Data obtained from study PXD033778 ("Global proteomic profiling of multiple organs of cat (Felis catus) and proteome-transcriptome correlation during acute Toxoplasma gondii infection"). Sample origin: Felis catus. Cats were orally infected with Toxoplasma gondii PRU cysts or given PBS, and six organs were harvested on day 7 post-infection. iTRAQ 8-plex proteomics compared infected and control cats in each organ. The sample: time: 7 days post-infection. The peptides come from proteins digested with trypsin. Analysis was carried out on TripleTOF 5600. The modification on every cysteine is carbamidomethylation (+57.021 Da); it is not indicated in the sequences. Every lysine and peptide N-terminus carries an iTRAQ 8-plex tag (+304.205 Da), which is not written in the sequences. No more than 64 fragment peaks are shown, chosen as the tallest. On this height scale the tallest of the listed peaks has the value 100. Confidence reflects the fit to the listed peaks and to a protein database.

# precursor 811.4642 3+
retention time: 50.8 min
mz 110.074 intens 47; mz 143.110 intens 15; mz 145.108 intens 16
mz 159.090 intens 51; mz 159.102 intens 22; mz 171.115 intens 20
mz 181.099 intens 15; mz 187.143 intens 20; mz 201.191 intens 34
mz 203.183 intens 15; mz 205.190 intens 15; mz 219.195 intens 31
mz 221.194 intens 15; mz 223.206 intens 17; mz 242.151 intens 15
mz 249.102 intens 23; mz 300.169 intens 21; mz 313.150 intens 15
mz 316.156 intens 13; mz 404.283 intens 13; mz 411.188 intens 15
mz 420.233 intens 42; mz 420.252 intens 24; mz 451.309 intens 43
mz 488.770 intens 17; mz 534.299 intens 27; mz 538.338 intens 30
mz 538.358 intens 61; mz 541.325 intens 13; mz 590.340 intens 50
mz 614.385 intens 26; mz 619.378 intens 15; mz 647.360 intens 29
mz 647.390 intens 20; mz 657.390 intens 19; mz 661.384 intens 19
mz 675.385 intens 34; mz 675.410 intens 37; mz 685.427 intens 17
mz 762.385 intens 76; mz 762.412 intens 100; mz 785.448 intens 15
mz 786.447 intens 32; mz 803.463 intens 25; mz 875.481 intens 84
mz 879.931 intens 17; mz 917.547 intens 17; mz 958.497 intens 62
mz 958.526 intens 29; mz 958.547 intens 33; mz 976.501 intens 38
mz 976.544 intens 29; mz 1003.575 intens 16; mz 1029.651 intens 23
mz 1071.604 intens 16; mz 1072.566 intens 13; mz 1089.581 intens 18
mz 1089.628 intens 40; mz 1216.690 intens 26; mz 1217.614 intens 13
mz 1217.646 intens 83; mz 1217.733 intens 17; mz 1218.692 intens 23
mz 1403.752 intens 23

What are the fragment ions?
imm(H) (110.07); imm(W) (159.09); internal-LQ (242.15); internal-WL (300.17); b1 (420.23); y1 (451.31); y2 (538.36); a3 (619.38); b3 (647.36); y3-H2O (657.39); y3 (675.41); b4 (762.39); y4-H2O (785.45); y4-NH3 (786.45); y4 (803.46); b5 (875.48); b6-H2O (958.53); b6 (976.54); y6 (1029.65); b7-H2O (1071.60); b7-NH3 (1072.57); b7 (1089.63); prec^2+ (1216.69); b8 (1217.65); b9 (1403.75)

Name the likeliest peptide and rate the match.
DNIDITLQWLIQHSK (confidence 99%)

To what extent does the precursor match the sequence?
The expected m/z is 811.4634, making the error +0.9 ppm.

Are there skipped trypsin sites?
It has none.